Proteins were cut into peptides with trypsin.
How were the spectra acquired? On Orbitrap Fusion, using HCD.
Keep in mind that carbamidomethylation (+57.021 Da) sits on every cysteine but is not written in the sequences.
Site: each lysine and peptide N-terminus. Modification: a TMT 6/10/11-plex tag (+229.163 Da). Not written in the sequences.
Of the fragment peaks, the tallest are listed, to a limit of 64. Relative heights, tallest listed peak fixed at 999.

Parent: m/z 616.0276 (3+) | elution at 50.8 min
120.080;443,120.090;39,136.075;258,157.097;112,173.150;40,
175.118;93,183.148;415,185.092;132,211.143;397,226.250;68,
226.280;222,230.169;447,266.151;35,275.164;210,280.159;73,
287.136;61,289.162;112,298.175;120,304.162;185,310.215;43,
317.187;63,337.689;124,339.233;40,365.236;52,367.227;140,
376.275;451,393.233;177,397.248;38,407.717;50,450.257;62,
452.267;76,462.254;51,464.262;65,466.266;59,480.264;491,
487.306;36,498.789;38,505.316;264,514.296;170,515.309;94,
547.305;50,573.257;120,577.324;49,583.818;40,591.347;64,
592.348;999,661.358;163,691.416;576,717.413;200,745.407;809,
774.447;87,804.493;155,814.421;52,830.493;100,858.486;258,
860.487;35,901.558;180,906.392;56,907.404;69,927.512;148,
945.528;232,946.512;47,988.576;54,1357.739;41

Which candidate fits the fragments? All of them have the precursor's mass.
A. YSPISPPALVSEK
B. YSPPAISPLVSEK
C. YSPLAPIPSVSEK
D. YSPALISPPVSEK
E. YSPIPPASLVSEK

Candidate B, YSPPAISPLVSEK. Matched b and y ions by option: 8 for A, 12 for B, 9 for C, 7 for D and 8 for E.

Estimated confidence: confident, 99%
Ions assigned:
imm Y 136.08
int SP-CO 157.10
int PL-CO 183.15
int SP 185.09
int PL 211.14
cleaved tag 230.17
int PPA 266.15
int ISP 298.18
a1 365.24
y1 376.28
b1 393.23
a2 452.27
b2-H2O 462.25
int PPAIS 466.27
b2 480.26
y2-H2O 487.31
y2 505.32
y3 592.35
y4 691.42
a5 717.41
b5 745.41
y5 804.49
a6 830.49
b6 858.49
y6 901.56
b7-H2O 927.51
b7 945.53
y7 988.58